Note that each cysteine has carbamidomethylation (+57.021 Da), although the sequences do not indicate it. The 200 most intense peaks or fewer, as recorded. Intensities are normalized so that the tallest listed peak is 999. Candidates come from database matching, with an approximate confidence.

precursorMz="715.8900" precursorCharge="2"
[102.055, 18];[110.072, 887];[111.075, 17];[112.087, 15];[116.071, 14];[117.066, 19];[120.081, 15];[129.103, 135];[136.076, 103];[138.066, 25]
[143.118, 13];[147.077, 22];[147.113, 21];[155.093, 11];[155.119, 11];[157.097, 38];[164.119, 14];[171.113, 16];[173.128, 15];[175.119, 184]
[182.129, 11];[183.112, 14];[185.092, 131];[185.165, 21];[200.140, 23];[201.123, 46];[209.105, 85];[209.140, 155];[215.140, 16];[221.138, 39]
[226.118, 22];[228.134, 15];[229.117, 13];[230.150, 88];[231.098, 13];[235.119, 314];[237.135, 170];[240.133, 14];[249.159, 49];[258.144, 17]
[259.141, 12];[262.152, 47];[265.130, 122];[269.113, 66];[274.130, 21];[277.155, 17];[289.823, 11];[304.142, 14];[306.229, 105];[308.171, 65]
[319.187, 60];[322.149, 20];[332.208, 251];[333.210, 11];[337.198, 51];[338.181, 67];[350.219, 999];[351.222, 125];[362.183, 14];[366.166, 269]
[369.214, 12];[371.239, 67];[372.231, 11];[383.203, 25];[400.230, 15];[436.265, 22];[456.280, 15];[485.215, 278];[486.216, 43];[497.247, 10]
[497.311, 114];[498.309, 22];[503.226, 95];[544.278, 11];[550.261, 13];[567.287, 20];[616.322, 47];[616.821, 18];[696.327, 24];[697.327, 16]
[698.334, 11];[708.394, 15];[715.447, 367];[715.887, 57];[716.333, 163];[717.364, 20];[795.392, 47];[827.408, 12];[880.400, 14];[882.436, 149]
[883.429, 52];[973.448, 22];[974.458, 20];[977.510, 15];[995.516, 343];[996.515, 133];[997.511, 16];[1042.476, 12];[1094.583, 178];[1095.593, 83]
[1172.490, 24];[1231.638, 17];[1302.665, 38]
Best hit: KAHVLSVEQYTR - 99%
Modified residues: none; Molecular formula: C63H103N19O19; Error: -1.6 ppm; Bond coverage: 9 of 11; Protein: Multifunctional protein pyr-3 (pyr-3, Q7S8A6); Residues: 1529-1540; Taxon: Neurospora crassa; Precursor neutral mass: 1429.765 Da; Residues whose order the peaks leave open: Q9-T11
Fragment matches: y1 = 175.119 | y4 = 567.287 | y5 = 696.327 | y6 = 795.392 | y7 = 882.436 | y8 = 995.516 | y9 = 1094.583 | y10 = 1231.638 | y10++ = 616.322 | y11 = 1302.665 | b2 = 200.140 | b3 = 337.198 | b4 = 436.265 | y2-NH3 = 259.141 | y4-NH3 = 550.261 | y8-H2O = 977.510 | b2-H2O = 182.129 | b2-NH3 = 183.112 | b3-H2O = 319.187 | precursor++ = 715.887 | int. AHV = 308.171 | int. HVL = 350.219 | E immonium = 102.055 | H immonium = 110.072 | R-NH3 immonium = 112.087 | Y immonium = 136.076 | H immonium 13C = 111.075 | int. HVL 13C = 351.222 | y10++ 13C = 616.821 | y5 13C = 697.327 | y5 13C2 = 698.334 | y8 13C = 996.515 | y8 13C2 = 997.511 | y9 13C = 1095.593

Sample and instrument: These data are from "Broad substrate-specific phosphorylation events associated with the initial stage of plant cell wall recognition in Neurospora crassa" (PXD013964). The sample analysed here came from Neurospora crassa. Recorded for this sample: strain: FGSC 2489; genotype: wild type; medium: Vogel's salts, pre-grown on 2% sucrose; treatment: D-galacturonic acid + L-rhamnose; dose: 1 mM each; time: 2 minute. Proteins were proteolysed with trypsin. The instrument in this experiment was Q Exactive.